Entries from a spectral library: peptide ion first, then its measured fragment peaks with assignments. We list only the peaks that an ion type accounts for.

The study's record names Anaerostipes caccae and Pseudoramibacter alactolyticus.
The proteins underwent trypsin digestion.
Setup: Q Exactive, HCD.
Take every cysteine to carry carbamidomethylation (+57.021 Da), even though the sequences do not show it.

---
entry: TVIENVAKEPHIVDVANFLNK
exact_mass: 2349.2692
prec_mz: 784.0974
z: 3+
peaks:
  - [1495.791, 117, "y13"]
  - [1366.747, 442, "y12"]
  - [1132.645, 297, "y10"]
  - [1075.588, 243, "y19 2+"]
  - [1019.550, 673, "y9"]
  - [1019.045, 178, "y18 2+"]
  - [984.540, 191, "b9"]
  - [954.521, 155, "y17 2+"]
  - [920.482, 339, "y8"]
  - [897.492, 140, "y16 2+"]
  - [847.970, 210, "y15 2+"]
  - [812.452, 152, "y14 2+"]
  - [805.455, 191, "y7"]
  - [706.382, 174, "y6"]
  - [683.877, 103, "y12 2+"]
  - [635.350, 196, "y5"]
  - [609.830, 168, "b11 2+"]
  - [557.293, 111, "b5"]
  - [357.178, 197, "int(IEN)"]
  - [314.207, 156, "b3"]
  - [261.156, 357, "y2"]
  - [244.128, 96, "y2-NH3"]
  - [244.093, 115, "int(EN)"]
  - [243.132, 251, "int(IE)"]
  - [235.119, 223, "int(PH)"]
  - [225.123, 105, "int(IE-H2O)"]
  - [215.139, 909, "int(IE-CO)"]
  - [201.123, 751, "b2"]
  - [200.139, 159, "int(AK)"]
  - [173.128, 999, "a2"]
Probability: 99%